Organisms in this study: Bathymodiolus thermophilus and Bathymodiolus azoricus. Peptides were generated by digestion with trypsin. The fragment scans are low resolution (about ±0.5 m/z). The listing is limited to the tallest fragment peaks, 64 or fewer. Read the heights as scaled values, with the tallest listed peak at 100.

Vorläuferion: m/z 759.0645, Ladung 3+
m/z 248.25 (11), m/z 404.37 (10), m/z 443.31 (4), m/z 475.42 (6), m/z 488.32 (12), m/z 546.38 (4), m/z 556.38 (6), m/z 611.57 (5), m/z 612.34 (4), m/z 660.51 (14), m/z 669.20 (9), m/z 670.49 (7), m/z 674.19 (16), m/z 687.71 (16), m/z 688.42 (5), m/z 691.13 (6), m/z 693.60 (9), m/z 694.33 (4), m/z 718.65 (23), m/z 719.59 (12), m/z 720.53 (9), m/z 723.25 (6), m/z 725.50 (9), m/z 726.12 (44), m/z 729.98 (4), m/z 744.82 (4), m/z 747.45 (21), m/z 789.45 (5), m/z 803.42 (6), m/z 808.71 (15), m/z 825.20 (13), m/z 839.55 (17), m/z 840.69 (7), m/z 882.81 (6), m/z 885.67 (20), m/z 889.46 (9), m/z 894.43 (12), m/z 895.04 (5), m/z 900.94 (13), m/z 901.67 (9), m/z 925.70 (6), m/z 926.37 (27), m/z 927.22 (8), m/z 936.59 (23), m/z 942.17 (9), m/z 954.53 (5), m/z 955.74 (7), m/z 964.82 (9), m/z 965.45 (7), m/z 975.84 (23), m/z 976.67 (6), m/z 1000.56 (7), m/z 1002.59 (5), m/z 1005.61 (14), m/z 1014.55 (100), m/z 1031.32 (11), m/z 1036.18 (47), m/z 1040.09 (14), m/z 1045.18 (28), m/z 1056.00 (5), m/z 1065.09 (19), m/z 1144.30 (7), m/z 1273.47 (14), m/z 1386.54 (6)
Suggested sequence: SVGMLPLSEMVEIQTNAAGVTK
Probability: 99%
Mods: none | Calculated mass: 2274.1600 Da | Bonds covered: 12 of 21 | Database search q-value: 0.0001 | Precursor neutral mass: 2274.172 Da | Order taken from the database: S1-V2, G3-L5, P6-L7, S8-E12, Q14-T15
Peaks accounted for:
mz,ion
248.25,y2
404.37,y4
475.42,y5
546.38,y6
660.51,y7
889.46,y9
1002.59,y10
789.45,y15^2
894.43,y17^2
1045.18,y20^2
488.32,b5
1273.47,b12
1386.54,b13
808.71,b15^2
900.94,b17^2
936.59,b18^2
964.82,b19^2
1014.55,b20^2
1065.09,b21^2
885.67,y17-H2O^2
942.17,y18-H2O^2
1036.18,y20-H2O^2
1005.61,b20-H2O^2
1056.00,b21-H2O^2